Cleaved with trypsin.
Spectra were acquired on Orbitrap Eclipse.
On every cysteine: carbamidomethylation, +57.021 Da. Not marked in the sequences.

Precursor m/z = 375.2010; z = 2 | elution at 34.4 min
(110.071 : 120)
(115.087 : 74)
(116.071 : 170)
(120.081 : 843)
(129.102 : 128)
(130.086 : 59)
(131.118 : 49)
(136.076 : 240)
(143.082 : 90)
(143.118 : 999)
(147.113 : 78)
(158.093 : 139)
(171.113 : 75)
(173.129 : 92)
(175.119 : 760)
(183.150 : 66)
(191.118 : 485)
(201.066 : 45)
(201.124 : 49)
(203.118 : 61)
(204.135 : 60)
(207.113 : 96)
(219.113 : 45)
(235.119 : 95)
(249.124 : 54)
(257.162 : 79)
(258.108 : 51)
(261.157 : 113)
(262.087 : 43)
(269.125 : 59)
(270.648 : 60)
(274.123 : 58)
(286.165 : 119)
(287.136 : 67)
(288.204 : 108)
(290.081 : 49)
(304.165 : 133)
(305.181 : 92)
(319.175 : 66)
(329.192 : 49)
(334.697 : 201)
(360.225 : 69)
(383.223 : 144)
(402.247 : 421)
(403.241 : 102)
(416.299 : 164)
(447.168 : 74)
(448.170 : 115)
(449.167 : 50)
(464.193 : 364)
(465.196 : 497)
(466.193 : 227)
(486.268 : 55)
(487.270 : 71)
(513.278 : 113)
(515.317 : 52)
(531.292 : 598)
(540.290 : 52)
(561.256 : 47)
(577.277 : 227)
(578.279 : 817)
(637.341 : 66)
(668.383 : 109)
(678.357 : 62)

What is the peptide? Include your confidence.
* AFEGAVR: probable, 95%

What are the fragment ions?
175.12 is y1, 402.25 is y4, 531.29 is y5, 678.36 is y6, 219.11 is b2, 158.09 is y1-NH3, 257.16 is y2-NH3, 513.28 is y5-H2O, 191.12 is a2, 258.11 is int EGA, 120.08 is imm. F

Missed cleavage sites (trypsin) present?
None were missed.

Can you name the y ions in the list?
y1, y4, y5 and y6.

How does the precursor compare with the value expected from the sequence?
theoretical_mz=375.2007; error=+0.9 ppm.

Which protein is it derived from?
GMP synthase [glutamine-hydrolyzing] (guaA, P9WMS7), residues 316 to 322.